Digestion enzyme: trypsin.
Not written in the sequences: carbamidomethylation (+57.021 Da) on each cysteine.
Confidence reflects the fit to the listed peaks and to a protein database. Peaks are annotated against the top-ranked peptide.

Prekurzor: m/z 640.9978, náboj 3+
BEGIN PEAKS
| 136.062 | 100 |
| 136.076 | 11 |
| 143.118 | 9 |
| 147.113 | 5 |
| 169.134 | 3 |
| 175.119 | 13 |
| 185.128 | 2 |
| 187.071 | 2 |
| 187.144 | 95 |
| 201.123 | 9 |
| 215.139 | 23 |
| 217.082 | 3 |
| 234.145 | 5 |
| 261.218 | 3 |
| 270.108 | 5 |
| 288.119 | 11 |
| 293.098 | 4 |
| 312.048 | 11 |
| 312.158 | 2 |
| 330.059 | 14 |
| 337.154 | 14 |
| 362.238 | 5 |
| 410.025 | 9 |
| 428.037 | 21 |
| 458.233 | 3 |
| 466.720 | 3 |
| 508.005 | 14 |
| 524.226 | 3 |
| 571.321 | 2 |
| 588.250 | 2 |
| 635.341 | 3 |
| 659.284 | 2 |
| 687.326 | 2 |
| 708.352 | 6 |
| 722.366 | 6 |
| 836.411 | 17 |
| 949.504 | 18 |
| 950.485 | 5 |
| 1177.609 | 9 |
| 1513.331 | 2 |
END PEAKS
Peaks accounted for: 147.11 [y1]; 187.14 [a2]; 215.14 [b2]; 234.15 [y2]; 270.11 [int ADT-H2O]; 288.12 [int ADT]; 362.24 [y3]; 635.34 [y6]; 722.37 [y7]; 836.41 [y8]; 949.50 [y9]; 1177.61 [y11]
Peptide call: TLADTLEEVLNSSADKSK
Reliability: 99%
Modified residues: none | Formula: C80H137N21O33 | Calculated mass: 1919.9688 Da | Explained intensity: 43% | Observed mass: 1919.972 Da | Residues the ladder does not order: T1-L2, A3-E7, E8-V9, S13-D15